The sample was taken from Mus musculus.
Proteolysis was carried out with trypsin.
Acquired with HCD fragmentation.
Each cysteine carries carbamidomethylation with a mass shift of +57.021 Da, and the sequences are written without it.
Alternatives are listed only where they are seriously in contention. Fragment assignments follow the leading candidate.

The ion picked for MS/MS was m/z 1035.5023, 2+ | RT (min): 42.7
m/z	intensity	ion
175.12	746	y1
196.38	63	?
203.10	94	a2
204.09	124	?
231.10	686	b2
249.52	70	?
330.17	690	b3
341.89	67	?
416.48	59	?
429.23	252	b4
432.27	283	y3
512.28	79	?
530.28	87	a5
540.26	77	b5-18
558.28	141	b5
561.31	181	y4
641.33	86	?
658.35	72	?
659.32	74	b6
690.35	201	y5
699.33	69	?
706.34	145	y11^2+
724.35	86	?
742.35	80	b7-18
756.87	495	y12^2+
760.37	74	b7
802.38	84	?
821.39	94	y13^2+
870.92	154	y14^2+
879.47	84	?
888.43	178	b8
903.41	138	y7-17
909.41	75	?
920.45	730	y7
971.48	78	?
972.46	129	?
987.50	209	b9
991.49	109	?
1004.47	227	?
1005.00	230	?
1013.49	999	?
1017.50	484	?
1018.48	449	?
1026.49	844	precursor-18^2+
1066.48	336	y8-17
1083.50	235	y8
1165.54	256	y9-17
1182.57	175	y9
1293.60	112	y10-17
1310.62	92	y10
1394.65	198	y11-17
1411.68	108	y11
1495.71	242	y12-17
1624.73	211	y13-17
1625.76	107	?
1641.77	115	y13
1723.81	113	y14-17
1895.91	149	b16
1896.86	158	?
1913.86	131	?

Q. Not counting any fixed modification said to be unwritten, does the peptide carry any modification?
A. No, nothing to report.

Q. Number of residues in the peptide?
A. The peptide has 17 residues.

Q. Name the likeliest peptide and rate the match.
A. TEVVETTQVYTEEETRR - 0.99

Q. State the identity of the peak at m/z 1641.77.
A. The m/z 1641.77 peak is y13, meaning the last 13 residues (ETTQVYTEEETRR), charge 1+.

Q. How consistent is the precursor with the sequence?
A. The calculated m/z comes out at 1035.5029, for an error of -0.6 ppm.